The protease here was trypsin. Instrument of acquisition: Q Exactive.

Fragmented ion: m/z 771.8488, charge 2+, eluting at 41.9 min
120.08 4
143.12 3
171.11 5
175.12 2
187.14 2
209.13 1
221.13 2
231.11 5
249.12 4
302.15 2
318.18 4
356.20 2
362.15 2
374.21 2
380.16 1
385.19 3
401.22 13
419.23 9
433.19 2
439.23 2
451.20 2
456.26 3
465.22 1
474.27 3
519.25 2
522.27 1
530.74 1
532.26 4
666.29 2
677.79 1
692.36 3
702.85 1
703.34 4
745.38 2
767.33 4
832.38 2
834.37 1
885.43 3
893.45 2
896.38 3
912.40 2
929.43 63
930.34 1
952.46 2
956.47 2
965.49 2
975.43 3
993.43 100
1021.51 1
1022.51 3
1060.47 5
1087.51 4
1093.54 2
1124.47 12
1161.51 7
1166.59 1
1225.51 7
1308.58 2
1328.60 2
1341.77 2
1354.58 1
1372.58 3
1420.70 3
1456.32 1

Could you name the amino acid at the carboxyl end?
Arginine, written R.

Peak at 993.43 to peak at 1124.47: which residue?
It works out to 131.04, which fits methionine (M) (residue mass 131.04).

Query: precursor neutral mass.
Mass (neutral) 1541.683 Da, computed as (m/z − 1.00728) × 2.

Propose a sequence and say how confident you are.
AVFTMPETM[Oxidation]SQER
Probability: 99%

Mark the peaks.
120.08	F immonium
143.12	a2
171.11	b2
175.12	y1
221.13	int(FT-CO)
231.11	int(FT-H2O)
249.12	int(FT)
318.18	b3
362.15	int(FTM-H2O)
380.16	int(FTM)
401.22	b4-H2O
419.23	b4
519.25	y4
532.26	b5-H2O
666.29	y5
677.79	y11-H2O(2+)
703.34	y6-CH4SO
767.33	y6
832.38	y7-CH4SO
896.38	y7
929.43	y8-CH4SO
975.43	y8-H2O
993.43	y8
1060.47	y9-CH4SO
1124.47	y9
1161.51	y10-CH4SO
1225.51	y10
1308.58	y11-CH4SO
1354.58	y11-H2O
1372.58	y11